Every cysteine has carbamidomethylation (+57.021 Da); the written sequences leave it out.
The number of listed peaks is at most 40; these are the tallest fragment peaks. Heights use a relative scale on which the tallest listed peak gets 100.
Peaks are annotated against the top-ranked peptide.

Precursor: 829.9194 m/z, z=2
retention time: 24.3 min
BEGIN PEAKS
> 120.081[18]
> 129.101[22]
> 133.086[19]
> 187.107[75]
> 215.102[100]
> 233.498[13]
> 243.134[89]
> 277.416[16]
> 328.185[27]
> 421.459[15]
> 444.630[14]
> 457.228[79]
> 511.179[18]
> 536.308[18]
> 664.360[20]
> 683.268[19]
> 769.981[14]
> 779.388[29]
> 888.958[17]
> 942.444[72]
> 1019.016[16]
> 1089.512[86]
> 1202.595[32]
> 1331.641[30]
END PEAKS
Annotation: 536.308 (y(4)), 664.360 (y(5)), 779.388 (y(6)), 942.444 (y(7)), 1089.512 (y(8)), 1202.595 (y(9)), 1331.641 (y(10)), 215.102 (b(2)), 328.185 (b(3)), 457.228 (b(4)), 129.101 (y(1)-18), 187.107 (a(2)), 243.134 (IE internal), 120.081 (imm. F)
Rank 1: DVIELFYDQELFK (confidence 99%)
PTMs: none
Theoretical neutral mass: 1657.8239 Da
Precursor mass error: +0.2 ppm
Bond coverage: 8 of 12
Neutral mass: 1657.824 Da

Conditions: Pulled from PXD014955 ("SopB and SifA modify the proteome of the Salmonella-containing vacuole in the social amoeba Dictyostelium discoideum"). Species in the dataset: Dictyostelium discoideum and Salmonella enterica subsp. enterica serovar Typhimurium str. 14028S. The study asks how the Salmonella Typhimurium effectors SopB and SifA remodel the Salmonella-containing vacuole in the amoeba Dictyostelium discoideum. Fractions enriched in the vacuoles were isolated from amoebae infected with wild-type, sopB or sifA bacteria and analysed by gel-fractionated shotgun proteomics. Experimental condition: fraction: gel slice 2. Proteolytic enzyme: trypsin. Instrument used: Q Exactive. Fragmentation used: HCD.